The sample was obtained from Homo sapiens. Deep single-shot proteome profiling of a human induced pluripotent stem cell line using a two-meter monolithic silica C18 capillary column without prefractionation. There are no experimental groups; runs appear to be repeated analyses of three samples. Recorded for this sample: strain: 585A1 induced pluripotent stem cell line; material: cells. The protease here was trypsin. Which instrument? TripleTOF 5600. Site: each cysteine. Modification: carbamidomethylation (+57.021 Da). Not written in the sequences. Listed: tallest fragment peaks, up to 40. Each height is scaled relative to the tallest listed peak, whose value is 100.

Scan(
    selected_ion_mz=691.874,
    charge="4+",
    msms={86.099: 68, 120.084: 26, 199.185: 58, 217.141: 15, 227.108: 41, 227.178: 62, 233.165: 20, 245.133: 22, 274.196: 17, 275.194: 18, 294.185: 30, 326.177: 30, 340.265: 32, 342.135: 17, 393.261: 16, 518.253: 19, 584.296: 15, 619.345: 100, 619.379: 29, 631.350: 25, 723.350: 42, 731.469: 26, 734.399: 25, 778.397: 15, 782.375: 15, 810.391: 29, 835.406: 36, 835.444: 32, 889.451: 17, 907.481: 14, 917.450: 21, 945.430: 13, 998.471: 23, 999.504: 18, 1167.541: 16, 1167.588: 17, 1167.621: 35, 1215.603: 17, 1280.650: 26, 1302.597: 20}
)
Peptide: LLLFPFLSPQRDPEIYTDPEVFK
Estimated confidence: probable, 90%
Mods: none
Formula: C133H198N28O36
Bond coverage: 7 of 22
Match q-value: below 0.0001
Observed mass: 2763.467 Da
Stretches of unproven order: F4-S8, P9-I15, T17-D18, P19-V21, F22-K23
Explained peaks: 86.099 [imm. L/I]; 227.178 [b2]; 294.185 [y2]; 340.265 [b3]; 619.345 [y5]; 835.406 [y7]; 917.450 [y15²⁺]; 998.471 [y8]